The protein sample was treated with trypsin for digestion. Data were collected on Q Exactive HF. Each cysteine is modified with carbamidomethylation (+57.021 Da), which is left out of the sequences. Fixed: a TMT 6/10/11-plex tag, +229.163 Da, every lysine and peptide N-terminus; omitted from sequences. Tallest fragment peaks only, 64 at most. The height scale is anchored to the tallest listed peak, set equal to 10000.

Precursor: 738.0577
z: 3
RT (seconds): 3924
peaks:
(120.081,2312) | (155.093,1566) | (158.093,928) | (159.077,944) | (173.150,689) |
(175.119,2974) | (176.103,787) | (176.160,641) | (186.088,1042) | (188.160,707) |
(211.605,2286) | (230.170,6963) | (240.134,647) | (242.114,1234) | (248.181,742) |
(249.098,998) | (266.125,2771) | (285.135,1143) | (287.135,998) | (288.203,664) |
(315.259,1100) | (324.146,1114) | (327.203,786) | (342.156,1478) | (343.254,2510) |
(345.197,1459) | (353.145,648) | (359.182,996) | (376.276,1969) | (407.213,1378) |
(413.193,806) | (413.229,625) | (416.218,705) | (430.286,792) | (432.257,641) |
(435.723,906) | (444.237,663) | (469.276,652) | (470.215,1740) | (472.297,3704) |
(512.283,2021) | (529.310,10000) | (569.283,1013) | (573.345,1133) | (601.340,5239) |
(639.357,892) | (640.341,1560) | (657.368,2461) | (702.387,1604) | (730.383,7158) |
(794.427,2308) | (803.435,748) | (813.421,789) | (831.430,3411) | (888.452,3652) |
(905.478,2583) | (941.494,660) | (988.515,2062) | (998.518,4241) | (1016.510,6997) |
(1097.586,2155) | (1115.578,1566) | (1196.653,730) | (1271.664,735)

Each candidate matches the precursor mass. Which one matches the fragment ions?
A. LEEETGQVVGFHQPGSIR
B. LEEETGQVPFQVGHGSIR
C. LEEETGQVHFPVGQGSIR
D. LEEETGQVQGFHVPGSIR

A, that is, LEEETGQVVGFHQPGSIR.

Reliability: very high, 99%
Interpreted peaks: 529.310 (y5) | 730.383 (b4) | 1016.510 (b7) | 230.170 (tag ion) | 601.340 (b3) | 998.518 (y9) | 472.297 (b2) | 888.452 (b6) | 831.430 (b5) | 175.119 (y1) | 266.125 (int HQ) | 343.254 (b1) | 657.368 (y6) | 120.081 (imm. F) | 794.427 (y7) | 1097.586 (y10) | 988.515 (a7) | 512.283 (y5-NH3) | 470.215 (int GFHQ) | 702.387 (a4) | 1115.578 (b8) | 640.341 (y6-NH3) | 342.156 (int GFH) | 242.114 (int PGS) | 285.135 (int FH) | 573.345 (a3) | 315.259 (a1) | 186.088 (int GQ) | 287.135 (int TGQ) | 159.077 (int TG) | 158.093 (y1-NH3) | 639.357 (y6-H2O) | 413.193 (int FHQ) | 813.421 (b5-H2O) | 327.203 (int QVV) | 803.435 (a5) | 1271.664 (b10) | 1196.653 (y11) | 288.203 (y2) | 941.494 (y8) | 432.257 (y4)